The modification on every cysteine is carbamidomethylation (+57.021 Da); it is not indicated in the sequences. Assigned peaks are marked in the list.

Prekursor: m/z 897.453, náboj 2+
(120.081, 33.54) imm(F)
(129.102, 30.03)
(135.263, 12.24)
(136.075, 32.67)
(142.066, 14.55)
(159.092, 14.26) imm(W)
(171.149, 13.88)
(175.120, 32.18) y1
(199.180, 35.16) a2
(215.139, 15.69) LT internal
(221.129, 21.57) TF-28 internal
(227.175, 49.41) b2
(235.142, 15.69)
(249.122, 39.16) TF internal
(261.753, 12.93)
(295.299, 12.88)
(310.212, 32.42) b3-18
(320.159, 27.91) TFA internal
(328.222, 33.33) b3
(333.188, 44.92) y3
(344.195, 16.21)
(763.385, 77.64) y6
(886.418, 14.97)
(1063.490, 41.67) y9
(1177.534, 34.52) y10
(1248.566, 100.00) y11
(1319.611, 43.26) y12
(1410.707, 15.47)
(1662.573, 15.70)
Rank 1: LLTFAANGNEPFWSAR (0.99)
Modified residues: none; Elemental formula: C83H120N22O23; Backbone bonds with an ion: 9 of 15

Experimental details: Proteins were subjected to digestion with trypsin. Tandem mass spectra were obtained on Orbitrap Fusion. Peaks come from MaxQuant's processed lists, in which most multiply charged fragments are given as 1+.